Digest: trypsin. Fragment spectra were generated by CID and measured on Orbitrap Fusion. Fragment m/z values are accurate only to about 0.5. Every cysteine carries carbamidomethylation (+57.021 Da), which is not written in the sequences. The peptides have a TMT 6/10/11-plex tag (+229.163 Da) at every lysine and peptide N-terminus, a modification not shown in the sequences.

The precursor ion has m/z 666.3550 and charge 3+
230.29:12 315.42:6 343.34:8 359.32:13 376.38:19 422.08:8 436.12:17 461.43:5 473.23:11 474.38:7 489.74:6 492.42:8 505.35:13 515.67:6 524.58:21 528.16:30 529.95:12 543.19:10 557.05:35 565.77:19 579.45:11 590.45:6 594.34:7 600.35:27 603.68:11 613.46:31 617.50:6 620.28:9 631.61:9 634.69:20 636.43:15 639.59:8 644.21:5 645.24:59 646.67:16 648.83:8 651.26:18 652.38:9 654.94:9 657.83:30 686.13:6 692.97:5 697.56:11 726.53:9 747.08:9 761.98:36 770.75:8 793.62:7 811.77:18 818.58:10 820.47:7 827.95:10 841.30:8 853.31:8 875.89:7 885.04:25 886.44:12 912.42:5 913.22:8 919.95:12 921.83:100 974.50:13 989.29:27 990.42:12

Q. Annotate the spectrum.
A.
* 359.32 = y1-NH3
* 376.38 = y1
* 436.12 = b5++
* 492.42 = b6++
* 505.35 = y2
* 557.05 = b7++
* 613.46 = b3
* 692.97 = y9++
* 747.08 = b10++
* 761.98 = y10-H2O++
* 811.77 = b11++

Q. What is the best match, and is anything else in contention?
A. {"NLRQELEGCYEK": 0.99}

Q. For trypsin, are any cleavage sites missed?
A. Number missed: 1, directly after R3.

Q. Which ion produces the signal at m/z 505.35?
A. The peak at m/z 505.35 is y2: the last 2 residues (EK), charge 1+.

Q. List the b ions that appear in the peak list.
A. b3, b5, b6, b7, b10 and b11.

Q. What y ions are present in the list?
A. y1, y2 and y9.